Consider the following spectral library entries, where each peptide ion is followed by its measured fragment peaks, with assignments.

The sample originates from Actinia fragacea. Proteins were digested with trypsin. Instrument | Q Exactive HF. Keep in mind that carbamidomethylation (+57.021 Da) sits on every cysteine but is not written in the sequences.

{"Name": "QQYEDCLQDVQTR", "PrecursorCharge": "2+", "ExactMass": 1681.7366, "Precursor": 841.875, "mz": [101.071,110.071,129.102,130.049,136.075,147.076,175.118,226.117,240.096,244.128,274.138,286.174,355.160,371.190,399.208,428.248,458.223,494.216,503.289,522.210,618.317,641.364,649.804,690.349,694.258,726.349,746.374,746.855,819.388,824.357,832.869,864.358,989.498,1019.487,1054.005,1104.519,1134.516,1161.543,1263.551,1426.613], "h": [0.09,0.26,0.09,0.07,0.22,0.11,0.13,0.12,0.07,0.12,0.07,0.07,0.07,1.00,0.07,0.07,0.17,0.23,0.09,0.24,0.10,0.08,0.26,0.12,0.11,0.07,0.07,0.09,0.11,0.11,0.27,0.07,0.24,0.13,0.09,0.11,0.15,0.50,0.09,0.17], "annotation": ["a1","","","","Y immonium","","y1","","b2-NH3","","","","","","","","","","y4","","y5","","","","","","y6","","","","precursor-H2O(2+)","","","y8","","","y9","","y10","y11"]}
ID confidence: high, 99%